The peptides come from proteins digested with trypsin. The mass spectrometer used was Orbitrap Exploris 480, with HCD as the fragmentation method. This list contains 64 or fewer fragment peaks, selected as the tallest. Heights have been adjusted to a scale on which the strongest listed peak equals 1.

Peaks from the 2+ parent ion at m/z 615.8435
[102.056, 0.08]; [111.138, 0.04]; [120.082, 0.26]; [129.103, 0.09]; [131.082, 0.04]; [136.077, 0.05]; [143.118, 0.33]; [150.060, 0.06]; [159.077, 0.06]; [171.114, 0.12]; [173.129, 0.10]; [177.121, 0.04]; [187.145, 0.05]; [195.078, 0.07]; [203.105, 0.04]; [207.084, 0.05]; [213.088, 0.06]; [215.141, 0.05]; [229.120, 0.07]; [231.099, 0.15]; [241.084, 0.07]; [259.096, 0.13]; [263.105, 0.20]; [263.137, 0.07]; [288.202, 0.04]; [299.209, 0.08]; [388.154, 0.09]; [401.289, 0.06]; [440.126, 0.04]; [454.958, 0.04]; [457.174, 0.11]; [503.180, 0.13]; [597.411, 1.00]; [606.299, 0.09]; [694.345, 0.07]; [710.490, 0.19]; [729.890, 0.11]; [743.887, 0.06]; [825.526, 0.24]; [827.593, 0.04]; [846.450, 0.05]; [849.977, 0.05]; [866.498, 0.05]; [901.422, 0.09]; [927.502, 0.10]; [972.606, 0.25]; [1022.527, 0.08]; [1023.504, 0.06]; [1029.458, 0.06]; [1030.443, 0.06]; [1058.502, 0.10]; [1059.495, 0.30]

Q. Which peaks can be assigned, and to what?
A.
ion	m/z
y5	597.411
Imm-F	120.082
y8	972.606
y7	825.526
FD internal	263.105
y6	710.490
a2	231.099
b2	259.096
b4-H2O	503.180
b3-H2O	388.154
a1	102.056
y5^2	299.209
b2-H2O	241.084
DL internal	229.120
y3	401.289
y2	288.202

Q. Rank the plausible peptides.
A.
1. EEFDLPVILR 0.99

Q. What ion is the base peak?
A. The peak at m/z 597.411 is assigned to y5, which represents the last 5 residues (PVILR), charge 1+.

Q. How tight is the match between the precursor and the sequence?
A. Using the theoretical m/z of 615.8401, one obtains an error of +5.6 ppm.

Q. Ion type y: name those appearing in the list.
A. y2, y3, y5, y6, y7 and y8.